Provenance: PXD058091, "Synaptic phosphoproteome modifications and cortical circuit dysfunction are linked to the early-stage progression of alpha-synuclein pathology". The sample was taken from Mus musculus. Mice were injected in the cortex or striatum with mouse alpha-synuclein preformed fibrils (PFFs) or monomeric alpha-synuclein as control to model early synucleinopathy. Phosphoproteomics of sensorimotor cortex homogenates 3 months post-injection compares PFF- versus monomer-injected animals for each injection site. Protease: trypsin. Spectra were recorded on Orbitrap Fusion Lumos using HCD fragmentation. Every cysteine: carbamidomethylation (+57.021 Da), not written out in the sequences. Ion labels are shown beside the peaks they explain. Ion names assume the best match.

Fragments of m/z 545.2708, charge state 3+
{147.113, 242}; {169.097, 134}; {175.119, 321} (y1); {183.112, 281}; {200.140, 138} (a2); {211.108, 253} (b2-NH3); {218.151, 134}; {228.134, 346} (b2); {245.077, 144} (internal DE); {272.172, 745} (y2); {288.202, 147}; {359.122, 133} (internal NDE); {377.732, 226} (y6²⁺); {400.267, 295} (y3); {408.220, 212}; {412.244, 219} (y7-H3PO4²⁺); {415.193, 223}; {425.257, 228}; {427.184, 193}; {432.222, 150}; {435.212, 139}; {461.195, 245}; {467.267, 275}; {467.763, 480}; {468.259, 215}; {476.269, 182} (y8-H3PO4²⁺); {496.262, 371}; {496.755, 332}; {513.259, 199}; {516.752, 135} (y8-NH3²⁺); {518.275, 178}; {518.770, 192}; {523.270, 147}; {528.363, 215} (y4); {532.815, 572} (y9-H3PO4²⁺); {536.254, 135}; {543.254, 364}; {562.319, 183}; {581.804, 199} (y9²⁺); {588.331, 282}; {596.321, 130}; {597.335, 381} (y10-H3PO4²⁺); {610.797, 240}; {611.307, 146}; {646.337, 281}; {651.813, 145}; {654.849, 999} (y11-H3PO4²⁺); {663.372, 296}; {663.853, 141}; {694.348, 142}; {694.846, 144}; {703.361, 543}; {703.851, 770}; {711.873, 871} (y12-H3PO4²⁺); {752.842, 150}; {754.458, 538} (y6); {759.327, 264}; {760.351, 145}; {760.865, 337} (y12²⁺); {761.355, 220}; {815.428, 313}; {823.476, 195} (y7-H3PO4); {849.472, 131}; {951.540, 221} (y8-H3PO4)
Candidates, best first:
1) LNDELQS[Phospho]PEKKPR [99%]
Chemical formula: C66H113N20O26P
Calculated monoisotopic mass: 1632.7873 Da
Precursor error: +2.0 ppm
Backbone bonds with an ion: 8 of 12
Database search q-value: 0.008
Protein: 480-kDa ankyrinG (Ank3, W6PPR4)
Protein positions: 2592-2604
Species: Mus musculus